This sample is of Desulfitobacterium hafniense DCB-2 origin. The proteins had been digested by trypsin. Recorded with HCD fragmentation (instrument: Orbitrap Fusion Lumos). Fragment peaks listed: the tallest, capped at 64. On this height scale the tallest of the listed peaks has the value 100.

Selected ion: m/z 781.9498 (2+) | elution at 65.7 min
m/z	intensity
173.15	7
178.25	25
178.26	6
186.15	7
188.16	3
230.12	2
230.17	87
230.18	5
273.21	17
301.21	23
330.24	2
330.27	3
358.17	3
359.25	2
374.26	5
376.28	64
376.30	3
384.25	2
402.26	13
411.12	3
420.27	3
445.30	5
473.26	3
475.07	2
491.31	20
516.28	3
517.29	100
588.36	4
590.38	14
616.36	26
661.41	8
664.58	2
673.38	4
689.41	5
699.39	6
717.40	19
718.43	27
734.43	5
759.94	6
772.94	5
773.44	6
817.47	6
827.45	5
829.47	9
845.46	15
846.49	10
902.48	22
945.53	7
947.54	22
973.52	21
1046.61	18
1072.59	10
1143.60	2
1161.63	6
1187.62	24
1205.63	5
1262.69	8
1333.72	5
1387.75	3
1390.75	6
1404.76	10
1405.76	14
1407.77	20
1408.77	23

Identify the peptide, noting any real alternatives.
[+229.1629]-ATDVTQGAVDK[+229.1629]
Certainty: high, 99%

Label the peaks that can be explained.
int. TQ at 230.12, whole tag at 230.17, a1 at 273.21, b1 at 301.21, int. TQGA at 358.17, y1-NH3 at 359.25, a2 at 374.26, y1 at 376.28, b2-H2O at 384.25, b2 at 402.26, y2 at 491.31, b3 at 517.29, a4 at 588.36, y3 at 590.38, b4 at 616.36, y4 at 661.41, a5 at 689.41, b5-H2O at 699.39, b5 at 717.40, y5 at 718.43, parent-H2O^2 at 772.94, parent-NH3^2 at 773.44, a6 at 817.47, b6-H2O at 827.45, y6-NH3 at 829.47, b6 at 845.46, y6 at 846.49, b7 at 902.48, a8 at 945.53, y7 at 947.54, b8 at 973.52, y8 at 1046.61, b9 at 1072.59, y9 at 1161.63, b10 at 1187.62, y10 at 1262.69